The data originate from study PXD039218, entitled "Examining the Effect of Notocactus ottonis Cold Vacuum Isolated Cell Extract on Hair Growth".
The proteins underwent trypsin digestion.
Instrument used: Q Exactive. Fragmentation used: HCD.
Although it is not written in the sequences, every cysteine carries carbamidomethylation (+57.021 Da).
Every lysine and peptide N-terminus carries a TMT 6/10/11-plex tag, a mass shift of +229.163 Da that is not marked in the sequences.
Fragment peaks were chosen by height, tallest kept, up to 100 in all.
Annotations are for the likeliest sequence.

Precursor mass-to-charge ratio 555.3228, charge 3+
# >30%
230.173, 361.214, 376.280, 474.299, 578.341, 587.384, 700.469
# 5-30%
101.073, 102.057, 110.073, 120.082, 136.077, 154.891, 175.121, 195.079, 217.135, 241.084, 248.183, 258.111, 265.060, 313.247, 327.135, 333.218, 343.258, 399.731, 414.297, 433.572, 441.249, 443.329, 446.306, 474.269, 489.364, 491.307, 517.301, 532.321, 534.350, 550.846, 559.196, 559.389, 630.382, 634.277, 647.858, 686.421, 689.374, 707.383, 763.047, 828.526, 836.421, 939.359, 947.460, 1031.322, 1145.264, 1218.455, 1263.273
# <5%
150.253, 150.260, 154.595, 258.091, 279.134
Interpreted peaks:
y(1) +K: 376.280
y(2) +D: 491.307
y(3) +S: 578.341
y(4) +E: 707.383
y(5) +E: 836.421
b(1) +M: 361.214
b(2) +I: 474.299
b(3) +L: 587.384
b(4) +L: 700.469
b(5) +Q: 828.526
y(4)-18: 689.374
y(6)-17: 947.460
a(1): 333.218
a(2): 446.306
a(3): 559.389
internal QE: 258.111
imm. Q: 101.073
imm. E: 102.057
intact tag: 230.173
Top candidate: MILLQEESDK
Certainty: 0.99
Molecular formula: C67[13C]8H128N14[15N]2O23S | Protein: Isoform 5 of Dystonin (Dst, Q91ZU6-5) | Residues: 1727-1736 | Residues whose order the peaks leave open: none